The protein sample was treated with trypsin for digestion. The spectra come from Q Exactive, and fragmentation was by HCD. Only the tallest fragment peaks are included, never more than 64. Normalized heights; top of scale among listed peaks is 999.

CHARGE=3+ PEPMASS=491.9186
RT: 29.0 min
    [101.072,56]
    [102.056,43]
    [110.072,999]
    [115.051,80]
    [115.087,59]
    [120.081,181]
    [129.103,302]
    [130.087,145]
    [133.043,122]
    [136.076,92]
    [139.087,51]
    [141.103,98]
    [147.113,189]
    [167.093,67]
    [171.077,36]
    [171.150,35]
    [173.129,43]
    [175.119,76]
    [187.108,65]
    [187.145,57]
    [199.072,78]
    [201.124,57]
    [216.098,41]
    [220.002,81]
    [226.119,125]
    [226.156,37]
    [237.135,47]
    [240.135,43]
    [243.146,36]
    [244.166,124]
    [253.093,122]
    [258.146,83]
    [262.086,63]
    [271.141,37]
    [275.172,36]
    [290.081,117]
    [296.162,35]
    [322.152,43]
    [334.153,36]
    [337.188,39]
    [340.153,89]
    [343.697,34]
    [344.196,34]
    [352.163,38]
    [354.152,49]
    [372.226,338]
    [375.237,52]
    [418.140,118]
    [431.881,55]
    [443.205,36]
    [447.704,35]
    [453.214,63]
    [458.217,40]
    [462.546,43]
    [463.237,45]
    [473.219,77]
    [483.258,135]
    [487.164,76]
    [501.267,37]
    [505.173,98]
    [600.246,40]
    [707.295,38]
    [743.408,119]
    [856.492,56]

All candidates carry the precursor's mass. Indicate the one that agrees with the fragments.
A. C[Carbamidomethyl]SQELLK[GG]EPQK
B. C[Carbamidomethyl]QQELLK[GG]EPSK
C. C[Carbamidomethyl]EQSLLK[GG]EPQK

C fits best. Ion types: b and y; matched: 7 for A, 1 for B and 9 for C.

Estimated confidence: 99%
Peaks accounted for: 101.072 Imm-Q, 102.056 Imm-E, 129.103 y1-H2O, 130.087 y1-NH3, 133.043 a1, 147.113 y1, 258.146 y2-NH3, 262.086 a2, 275.172 y2, 290.081 b2, 372.226 y3, 418.140 b3, 483.258 y4-H2O, 487.164 b4-H2O, 501.267 y4, 505.173 b4, 600.246 b5-H2O, 743.408 y5, 856.492 y6